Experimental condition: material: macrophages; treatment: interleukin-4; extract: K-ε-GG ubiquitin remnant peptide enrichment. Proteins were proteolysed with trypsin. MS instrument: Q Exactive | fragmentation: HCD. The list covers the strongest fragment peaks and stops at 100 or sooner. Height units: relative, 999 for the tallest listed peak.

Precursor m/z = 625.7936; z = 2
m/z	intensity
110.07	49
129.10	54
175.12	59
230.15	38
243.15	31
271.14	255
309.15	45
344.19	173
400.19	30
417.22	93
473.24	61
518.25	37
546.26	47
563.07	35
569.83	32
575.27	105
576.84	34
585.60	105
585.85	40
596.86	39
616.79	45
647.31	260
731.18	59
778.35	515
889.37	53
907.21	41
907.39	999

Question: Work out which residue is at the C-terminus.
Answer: Arginine, symbol R.

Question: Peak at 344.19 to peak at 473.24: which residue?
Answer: The difference is 129.05, which corresponds to glutamate (E), residue mass 129.04.

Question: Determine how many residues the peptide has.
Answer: 9 residues in total.

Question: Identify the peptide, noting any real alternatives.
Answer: TK[GG]EMTENQR, 99%

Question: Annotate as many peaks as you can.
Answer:
y1: 175.12
y3: 417.22
y4: 546.26
y5: 647.31
y6: 778.35
y7: 907.39
y8^2+: 575.27
b2: 344.19
b3: 473.24
y3-NH3: 400.19
y7-H2O: 889.37
prec-H2O^2+: 616.79

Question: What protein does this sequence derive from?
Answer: Macrophage scavenger receptor types I and II (Msr1, P30204), residues 2 to 10.

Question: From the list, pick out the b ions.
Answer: b2 and b3.

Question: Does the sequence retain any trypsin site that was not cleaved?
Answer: Zero missed sites.